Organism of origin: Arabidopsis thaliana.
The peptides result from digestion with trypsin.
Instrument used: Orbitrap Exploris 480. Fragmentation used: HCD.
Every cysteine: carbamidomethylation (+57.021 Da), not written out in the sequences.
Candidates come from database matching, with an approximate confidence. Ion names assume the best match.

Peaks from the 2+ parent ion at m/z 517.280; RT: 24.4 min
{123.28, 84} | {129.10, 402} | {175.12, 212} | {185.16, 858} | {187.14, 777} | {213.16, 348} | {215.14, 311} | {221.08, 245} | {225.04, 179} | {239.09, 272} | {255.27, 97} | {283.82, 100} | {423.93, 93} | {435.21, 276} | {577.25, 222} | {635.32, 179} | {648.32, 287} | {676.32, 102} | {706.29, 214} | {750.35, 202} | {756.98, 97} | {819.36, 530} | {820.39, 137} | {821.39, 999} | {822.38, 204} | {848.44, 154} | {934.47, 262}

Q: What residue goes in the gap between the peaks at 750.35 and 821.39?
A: It works out to 71.04, which fits alanine (A) (residue mass 71.04).

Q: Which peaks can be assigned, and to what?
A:
| m/z | ion |
|---|---|
| 435.21 | y5 |
| 635.32 | y7 +SL |
| 750.35 | y8 +D |
| 821.39 | y9 +A |
| 934.47 | y10 +L |
| 213.16 | b2 +VL |
| 129.10 | y1-H2O |
| 185.16 | a2 |

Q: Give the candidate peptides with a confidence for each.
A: VLADSLGGSSK
Certainty: 99%

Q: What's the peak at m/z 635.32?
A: m/z 635.32 = y7; the last 7 residues (SLGGSSK), charge 1+.

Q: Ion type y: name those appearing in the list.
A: y5, y7, y8, y9 and y10.